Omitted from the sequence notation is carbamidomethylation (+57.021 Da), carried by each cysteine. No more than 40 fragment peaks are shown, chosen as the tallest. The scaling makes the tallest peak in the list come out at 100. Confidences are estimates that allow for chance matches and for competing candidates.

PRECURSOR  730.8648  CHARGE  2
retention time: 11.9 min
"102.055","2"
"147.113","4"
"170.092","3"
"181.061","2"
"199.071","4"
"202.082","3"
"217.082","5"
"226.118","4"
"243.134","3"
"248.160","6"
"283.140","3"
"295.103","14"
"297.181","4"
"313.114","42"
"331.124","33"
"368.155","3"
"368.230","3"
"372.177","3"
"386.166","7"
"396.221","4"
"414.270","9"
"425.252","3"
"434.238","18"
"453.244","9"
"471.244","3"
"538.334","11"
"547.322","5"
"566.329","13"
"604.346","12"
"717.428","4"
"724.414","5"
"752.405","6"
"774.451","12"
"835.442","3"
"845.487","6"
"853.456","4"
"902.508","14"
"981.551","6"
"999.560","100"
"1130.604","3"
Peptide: ESNMPGAGLGIWTK (confidence 99%)
PTMs: none
Chemical formula: C64H101N17O20S
Precursor mass error: +1.4 ppm
Backbone bonds with an ion: 12 of 13
Order taken from the database: E1-S2
Explained peaks:
m/z 102.06: a1
m/z 147.11: y1
m/z 199.07: b2-H2O
m/z 202.08: int(SN)
m/z 217.08: b2
m/z 226.12: int(PGA)
m/z 248.16: y2
m/z 283.14: int(PGAG)
m/z 313.11: b3-H2O
m/z 331.12: b3
m/z 396.22: int(PGAGL)
m/z 434.24: y3
m/z 453.24: int(PGAGLG)
m/z 547.32: y4
m/z 604.35: y5
m/z 717.43: y6
m/z 774.45: y7
m/z 845.49: y8
m/z 902.51: y9
m/z 981.55: y10-H2O
m/z 999.56: y10
m/z 1130.60: y11

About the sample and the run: Sample conditions: material: cells. Proteolysis was carried out with trypsin. Mass spectrometer used: Orbitrap Fusion Lumos.